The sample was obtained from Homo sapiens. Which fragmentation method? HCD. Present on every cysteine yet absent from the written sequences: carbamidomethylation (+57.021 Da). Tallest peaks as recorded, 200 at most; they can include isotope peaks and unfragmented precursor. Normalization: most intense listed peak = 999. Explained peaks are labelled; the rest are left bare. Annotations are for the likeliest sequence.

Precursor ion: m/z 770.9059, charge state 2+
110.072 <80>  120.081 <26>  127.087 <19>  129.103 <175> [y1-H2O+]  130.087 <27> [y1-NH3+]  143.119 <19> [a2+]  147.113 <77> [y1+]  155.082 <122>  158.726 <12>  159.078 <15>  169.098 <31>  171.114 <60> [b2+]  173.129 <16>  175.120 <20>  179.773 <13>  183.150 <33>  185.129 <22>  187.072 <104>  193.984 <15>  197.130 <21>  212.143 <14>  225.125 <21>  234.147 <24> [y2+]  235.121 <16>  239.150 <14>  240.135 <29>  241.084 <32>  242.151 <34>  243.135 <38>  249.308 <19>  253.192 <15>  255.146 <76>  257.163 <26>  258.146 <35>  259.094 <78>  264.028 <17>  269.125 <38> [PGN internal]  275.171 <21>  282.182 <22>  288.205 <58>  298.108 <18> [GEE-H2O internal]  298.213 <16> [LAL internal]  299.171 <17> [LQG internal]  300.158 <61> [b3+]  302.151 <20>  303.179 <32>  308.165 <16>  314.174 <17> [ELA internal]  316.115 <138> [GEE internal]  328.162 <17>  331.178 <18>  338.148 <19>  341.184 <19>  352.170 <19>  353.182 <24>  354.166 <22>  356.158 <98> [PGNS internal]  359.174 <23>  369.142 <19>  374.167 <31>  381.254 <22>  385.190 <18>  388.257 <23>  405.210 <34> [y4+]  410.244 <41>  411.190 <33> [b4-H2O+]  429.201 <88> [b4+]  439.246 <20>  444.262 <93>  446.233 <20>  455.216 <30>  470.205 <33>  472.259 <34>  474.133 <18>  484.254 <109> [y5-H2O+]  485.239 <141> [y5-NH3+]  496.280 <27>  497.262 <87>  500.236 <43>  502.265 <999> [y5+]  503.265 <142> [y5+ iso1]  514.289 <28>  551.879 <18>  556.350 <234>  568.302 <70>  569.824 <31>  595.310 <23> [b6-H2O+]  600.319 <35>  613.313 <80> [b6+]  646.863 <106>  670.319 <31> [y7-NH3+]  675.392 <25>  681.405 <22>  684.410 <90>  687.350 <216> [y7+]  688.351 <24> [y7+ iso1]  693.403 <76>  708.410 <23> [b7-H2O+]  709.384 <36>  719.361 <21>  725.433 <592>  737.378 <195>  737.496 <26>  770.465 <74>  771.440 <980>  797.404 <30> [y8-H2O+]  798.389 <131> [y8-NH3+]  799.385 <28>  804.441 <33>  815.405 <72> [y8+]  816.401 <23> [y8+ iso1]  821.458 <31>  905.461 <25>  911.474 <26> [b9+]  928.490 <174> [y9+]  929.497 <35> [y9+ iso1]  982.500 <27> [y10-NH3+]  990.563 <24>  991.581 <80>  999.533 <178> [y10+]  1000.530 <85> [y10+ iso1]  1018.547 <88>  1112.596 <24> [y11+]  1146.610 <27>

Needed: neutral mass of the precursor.
1539.797 Da = 2 × (m/z − 1.00728).

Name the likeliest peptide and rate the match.
1. LGEELALQGQPGNSK	0.99

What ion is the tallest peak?
That's y5+ at m/z 502.265, in other words the last 5 residues (PGNSK), charge 1+.

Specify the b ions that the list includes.
b2, b3, b4, b6 and b9.

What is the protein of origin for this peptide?
Zinc finger and BTB domain-containing protein 39 (ZBTB39, O15060), residues 590 to 604.

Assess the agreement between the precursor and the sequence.
Referenced to the computed m/z of 770.9019, the error is +5.2 ppm.